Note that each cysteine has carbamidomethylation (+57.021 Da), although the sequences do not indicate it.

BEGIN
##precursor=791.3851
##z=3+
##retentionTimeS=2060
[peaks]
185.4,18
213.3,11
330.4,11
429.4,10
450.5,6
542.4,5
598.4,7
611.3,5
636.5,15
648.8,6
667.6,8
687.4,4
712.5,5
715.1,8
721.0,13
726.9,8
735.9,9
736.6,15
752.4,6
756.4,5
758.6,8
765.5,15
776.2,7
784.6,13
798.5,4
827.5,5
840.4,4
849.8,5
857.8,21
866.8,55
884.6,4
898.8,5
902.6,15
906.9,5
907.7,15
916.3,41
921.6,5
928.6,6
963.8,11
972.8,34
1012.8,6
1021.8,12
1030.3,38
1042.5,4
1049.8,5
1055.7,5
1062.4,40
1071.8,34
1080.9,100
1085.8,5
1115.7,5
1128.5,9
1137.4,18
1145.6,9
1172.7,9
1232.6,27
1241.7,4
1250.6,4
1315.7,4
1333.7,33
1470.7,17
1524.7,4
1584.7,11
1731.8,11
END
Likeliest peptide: VLTDLVFNHTSNEHEWFQR - very strong, 99%
Modified residues: none; Formula: C107H154N30O32; Precursor error: -0.5 ppm; Bond coverage: 14 of 18; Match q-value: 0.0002
Interpreted peaks: 1080.9 y17++, 866.8 y13++, 916.3 y14++, 1030.3 y16++, 1071.8 y17-H2O++, 972.8 y15++, 1333.7 y10, 1232.6 y9, 1137.4 y18++, 1470.7 y11, 765.5 y5, 636.5 y4, 902.6 b8 or y6, 721.0 y17+++, 1584.7 y12, 213.3 b2, 963.8 y15-H2O++, 1731.8 y13, 429.4 b4, 735.9 y11++ or b13++, 1145.6 y8, 715.1 y17-H2O+++ or y17-NH3+++, 758.6 y18+++, 726.9 b13-H2O++ or y11-H2O++, 667.6 y10++, 450.5 y3, 648.8 y15+++, 611.3 y14+++, 542.4 b5, 1315.7 y10-H2O, 687.4 y16+++, 884.6 b8-H2O

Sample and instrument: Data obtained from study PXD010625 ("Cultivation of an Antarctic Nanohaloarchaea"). Recorded for this sample: run type: fraction series; organism: Candidatus Nanohaloarchaeum antarcticus with Halorubrum lacusprofundi (enrichment co-culture); material: cells (whole cell protein extract); extract: SDS-PAGE gel slice, in-gel trypsin digest; fraction: gel slice 52-95 kDa. The proteins were cleaved with trypsin. Instrument of acquisition: Orbitrap Fusion Lumos. Low-resolution MS/MS; allow 0.5 m/z on fragment masses.